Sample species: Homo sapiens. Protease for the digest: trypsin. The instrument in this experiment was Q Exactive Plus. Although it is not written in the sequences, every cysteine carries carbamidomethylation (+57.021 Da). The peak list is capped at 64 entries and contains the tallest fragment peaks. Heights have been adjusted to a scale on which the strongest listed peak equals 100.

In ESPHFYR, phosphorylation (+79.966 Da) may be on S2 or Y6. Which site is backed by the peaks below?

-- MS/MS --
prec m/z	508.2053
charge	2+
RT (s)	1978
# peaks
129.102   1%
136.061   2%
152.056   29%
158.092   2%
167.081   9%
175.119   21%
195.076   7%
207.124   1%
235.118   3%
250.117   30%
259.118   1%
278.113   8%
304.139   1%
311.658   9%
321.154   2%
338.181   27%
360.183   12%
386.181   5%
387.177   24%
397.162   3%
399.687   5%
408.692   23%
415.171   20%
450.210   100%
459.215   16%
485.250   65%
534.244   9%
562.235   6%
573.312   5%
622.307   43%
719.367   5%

Looking at y2 at 338.181, y3 at 485.250 and y4 at 622.307, the match is with S2, not with Y6. The residue carrying it is S2: ES[Phospho]PHFYR.

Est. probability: 99%
Peak assignments: 175.12 y1 | 338.18 y2 | 485.25 y3 | 622.31 y4 | 311.66 y4²⁺ | 719.37 y5 | 360.18 y5²⁺ | 158.09 y1-NH3 | 321.15 y2-NH3 | 459.22 precursor-H3PO4²⁺ | 207.12 int PH-CO | 235.12 int PH